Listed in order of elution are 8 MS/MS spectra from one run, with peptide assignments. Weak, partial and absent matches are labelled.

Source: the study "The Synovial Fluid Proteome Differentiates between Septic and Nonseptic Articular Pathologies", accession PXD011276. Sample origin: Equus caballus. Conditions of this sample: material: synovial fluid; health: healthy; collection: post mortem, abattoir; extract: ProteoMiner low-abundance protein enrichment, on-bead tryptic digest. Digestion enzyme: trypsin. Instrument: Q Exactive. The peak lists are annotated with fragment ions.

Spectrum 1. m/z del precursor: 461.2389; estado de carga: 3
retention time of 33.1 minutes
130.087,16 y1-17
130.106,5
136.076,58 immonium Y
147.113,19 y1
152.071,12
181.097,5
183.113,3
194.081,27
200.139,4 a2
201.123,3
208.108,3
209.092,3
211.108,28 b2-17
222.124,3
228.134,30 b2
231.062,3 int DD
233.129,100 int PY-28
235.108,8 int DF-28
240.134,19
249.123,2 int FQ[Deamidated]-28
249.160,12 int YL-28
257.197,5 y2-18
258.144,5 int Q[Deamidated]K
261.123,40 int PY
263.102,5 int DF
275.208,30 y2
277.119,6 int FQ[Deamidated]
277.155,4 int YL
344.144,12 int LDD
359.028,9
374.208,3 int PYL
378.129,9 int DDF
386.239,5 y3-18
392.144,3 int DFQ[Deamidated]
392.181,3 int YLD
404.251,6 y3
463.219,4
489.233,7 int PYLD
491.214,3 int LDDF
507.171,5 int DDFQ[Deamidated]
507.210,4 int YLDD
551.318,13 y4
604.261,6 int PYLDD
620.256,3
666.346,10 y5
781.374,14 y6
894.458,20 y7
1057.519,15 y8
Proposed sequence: VQPYLDDFQ[Deamidated]KK
How sure: confident

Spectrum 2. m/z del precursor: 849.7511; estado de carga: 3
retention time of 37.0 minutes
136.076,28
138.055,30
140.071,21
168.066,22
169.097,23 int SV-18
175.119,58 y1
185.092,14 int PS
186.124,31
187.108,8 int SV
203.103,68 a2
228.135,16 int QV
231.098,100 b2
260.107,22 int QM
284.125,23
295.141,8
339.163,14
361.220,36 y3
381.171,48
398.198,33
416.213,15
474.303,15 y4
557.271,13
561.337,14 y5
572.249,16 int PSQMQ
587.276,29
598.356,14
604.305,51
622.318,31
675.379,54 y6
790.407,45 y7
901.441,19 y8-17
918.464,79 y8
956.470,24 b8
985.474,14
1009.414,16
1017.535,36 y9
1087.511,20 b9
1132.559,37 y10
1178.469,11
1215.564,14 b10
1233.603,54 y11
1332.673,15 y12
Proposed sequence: TEIDK[Carbamidomethyl]PSQMQVTDVQDNSISVR
How sure: possible
Lower-ranked matches: TEID[Carbamidomethyl]KPSQMQVTDVQDNSISVR - unlikely
Localization is not certain.

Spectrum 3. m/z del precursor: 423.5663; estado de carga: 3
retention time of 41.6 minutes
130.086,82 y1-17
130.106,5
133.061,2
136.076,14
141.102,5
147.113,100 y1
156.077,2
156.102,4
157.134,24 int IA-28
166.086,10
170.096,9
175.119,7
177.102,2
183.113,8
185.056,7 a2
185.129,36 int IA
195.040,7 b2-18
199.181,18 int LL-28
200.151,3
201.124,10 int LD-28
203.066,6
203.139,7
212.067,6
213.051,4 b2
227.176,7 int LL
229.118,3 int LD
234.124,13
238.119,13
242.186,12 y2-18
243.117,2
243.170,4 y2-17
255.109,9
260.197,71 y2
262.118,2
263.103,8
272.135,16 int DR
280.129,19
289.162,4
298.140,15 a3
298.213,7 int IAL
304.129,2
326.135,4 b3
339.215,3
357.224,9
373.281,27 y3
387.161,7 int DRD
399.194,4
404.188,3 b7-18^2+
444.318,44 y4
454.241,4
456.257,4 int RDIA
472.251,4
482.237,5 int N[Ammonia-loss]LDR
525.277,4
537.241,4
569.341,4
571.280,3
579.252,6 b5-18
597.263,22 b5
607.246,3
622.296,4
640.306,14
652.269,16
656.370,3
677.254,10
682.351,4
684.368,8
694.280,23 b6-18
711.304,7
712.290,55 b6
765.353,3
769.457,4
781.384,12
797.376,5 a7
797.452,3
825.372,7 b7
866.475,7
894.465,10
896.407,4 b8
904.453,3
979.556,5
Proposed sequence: DN[Ammonia-loss]LDRDIALLK
How sure: likely

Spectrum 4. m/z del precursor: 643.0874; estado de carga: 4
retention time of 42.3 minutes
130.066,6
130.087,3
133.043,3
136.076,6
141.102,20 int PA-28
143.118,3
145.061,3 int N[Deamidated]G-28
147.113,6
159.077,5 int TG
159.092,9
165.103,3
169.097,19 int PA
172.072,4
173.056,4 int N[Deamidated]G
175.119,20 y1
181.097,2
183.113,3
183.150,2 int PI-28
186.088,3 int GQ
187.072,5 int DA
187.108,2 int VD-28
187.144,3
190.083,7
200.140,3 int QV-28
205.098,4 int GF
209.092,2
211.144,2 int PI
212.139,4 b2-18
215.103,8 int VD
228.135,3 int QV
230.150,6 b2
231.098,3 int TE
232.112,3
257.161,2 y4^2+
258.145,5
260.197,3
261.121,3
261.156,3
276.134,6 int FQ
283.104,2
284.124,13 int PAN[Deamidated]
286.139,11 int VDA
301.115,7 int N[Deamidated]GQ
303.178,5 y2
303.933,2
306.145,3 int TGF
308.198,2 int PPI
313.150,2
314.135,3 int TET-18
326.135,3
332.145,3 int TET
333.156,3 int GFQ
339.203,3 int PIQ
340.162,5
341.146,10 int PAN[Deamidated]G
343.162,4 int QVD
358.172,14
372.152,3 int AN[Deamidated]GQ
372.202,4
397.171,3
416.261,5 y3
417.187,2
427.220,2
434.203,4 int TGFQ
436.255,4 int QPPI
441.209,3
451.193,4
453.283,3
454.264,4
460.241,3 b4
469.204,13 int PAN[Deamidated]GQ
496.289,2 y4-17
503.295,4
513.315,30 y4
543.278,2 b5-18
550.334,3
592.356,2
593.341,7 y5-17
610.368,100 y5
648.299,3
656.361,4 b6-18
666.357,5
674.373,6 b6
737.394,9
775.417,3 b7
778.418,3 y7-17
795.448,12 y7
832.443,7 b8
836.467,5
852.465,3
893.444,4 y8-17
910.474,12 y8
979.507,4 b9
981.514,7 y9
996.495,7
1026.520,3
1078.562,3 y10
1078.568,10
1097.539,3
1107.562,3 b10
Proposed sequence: TKTETITGFQVDAVPAN[Deamidated]GQPPIQR
How sure: confident

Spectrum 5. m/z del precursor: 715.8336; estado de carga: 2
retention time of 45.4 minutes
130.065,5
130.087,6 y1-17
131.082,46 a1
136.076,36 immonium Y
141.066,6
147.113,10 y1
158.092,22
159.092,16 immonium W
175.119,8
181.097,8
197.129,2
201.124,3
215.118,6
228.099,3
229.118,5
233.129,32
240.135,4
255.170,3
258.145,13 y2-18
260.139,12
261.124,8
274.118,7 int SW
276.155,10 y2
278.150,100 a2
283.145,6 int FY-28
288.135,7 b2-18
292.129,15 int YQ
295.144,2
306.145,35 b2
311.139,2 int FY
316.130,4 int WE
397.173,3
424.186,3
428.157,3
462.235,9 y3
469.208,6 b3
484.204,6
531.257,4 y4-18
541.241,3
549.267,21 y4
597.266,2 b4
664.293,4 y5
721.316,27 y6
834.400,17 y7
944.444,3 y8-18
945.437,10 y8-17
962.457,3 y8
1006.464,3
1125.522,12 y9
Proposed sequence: [Carbamidomethyl]-TFYQIGDSWEK
How sure: likely

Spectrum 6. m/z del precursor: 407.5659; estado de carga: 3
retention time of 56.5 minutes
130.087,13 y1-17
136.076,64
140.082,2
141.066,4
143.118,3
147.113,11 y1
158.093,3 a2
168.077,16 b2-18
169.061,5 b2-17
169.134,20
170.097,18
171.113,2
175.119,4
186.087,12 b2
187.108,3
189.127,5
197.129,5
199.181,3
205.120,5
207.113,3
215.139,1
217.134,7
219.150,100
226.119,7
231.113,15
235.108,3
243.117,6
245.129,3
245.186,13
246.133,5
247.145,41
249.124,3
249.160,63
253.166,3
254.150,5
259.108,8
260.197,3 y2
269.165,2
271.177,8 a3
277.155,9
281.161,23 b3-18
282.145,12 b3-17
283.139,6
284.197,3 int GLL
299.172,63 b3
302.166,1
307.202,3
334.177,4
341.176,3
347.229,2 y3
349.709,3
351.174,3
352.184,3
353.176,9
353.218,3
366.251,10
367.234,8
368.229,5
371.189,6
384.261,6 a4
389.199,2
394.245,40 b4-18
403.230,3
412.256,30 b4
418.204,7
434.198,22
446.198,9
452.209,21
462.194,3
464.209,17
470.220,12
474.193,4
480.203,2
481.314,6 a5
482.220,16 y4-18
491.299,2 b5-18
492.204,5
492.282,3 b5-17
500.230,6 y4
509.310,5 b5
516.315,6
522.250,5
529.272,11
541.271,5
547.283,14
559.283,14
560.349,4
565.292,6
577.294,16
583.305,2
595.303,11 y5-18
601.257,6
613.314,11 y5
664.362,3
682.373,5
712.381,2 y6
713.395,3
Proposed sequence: QGLLPVLESLK, carrying an aluminium ion in place of three protons (+23.958 Da) at an undetermined site
How sure: probable

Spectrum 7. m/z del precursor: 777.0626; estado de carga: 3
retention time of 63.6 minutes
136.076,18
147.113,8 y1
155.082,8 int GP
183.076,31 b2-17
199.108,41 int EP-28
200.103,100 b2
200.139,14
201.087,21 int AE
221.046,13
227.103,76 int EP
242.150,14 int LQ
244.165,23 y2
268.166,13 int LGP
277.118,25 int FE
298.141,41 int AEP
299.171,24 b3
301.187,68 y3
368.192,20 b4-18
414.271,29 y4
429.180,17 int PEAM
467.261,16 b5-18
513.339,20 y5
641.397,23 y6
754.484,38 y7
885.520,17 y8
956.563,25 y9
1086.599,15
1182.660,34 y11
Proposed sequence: AQVSVFEEGAEPEAMLQVLGPK
How sure: confident

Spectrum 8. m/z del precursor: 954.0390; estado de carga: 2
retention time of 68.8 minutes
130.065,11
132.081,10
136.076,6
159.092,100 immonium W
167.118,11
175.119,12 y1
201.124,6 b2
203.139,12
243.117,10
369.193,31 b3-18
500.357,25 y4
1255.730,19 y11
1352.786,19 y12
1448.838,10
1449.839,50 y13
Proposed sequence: VTWAPPPSIELTN[Deamidated]LLVR
How sure: probable